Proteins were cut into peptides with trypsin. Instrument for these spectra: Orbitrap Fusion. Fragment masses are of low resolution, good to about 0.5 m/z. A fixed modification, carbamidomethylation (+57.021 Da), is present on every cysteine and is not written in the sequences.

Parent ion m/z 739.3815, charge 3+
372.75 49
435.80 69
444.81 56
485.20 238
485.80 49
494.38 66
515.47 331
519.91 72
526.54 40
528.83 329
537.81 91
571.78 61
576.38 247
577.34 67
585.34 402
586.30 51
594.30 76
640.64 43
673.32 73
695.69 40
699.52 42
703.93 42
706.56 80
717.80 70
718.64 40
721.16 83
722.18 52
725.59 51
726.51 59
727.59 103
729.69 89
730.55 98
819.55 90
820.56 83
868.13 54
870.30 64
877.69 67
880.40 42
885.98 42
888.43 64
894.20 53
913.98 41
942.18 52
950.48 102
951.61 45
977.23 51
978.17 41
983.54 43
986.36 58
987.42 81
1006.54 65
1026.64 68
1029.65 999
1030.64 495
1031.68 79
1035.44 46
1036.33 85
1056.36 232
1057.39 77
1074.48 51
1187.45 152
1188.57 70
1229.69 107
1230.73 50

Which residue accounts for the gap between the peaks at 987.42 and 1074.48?
gap=87.06; residue=serine (S); residue mass=87.03

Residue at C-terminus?
Lysine (K)

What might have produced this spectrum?
HGSDEAM(+15.99)GSVSIPLIELFAVK (prob. 0.99)

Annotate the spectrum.
485.20 (b10-H2O++), 494.38 (b10++), 515.47 (y9++), 528.83 (b11-H2O++), 537.81 (b11++), 585.34 (b12-H2O++), 594.30 (b12++), 706.56 (y6), 819.55 (y7), 870.30 (b9-H2O), 888.43 (b9), 950.48 (b18++), 987.42 (b10), 1029.65 (y9), 1030.64 (y9 isotope), 1056.36 (b11-H2O), 1057.39 (b11-H2O isotope), 1074.48 (b11), 1187.45 (b12), 1188.57 (b12 isotope), 1229.69 (y11), 1230.73 (y11 isotope)

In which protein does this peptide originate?
C2 domain-containing protein (KP509_01G070400, A0A8T2VI06), residues 141 to 161.

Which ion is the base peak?
m/z 1029.65, ion y9, the last 9 residues (PLIELFAVK), charge 1+.